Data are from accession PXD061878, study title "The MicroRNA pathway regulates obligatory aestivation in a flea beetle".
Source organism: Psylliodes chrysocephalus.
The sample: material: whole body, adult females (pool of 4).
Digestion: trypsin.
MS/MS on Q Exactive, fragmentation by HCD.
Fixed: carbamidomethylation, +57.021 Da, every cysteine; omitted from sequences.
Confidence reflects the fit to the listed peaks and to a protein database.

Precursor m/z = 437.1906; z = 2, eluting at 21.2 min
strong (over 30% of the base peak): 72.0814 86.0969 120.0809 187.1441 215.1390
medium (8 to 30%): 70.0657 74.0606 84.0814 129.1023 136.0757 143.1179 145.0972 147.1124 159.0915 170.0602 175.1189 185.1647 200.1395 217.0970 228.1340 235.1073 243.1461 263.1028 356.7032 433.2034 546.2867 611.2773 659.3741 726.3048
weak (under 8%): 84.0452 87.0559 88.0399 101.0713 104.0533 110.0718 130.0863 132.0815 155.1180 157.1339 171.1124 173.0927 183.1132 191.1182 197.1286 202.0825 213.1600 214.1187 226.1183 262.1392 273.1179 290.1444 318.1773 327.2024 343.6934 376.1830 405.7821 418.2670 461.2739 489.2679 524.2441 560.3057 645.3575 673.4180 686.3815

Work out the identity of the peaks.
y1 +R: 175.1189
y2 +D: 290.1444
y4 +SF: 524.2441
y5 +S: 611.2773
y6 +D: 726.3048
b2 +FD: 263.1028
y2-NH3: 273.1179
a2: 235.1073
imm D: 88.0399
imm F: 120.0809

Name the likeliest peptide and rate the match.
FDSSFDR [good, 95%]

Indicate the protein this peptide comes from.
peptidylprolyl isomerase (PSYICH_LOCUS13181, A0A9P0D1L7), residues 60 to 66.

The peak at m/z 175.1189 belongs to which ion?
What appears at m/z 175.1189 is y1, namely the last residue (R), charge 1+.

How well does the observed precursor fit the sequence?
By calculation the m/z is 437.1905, which means an error of +0.2 ppm.

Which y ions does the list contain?
y1, y2, y4, y5 and y6.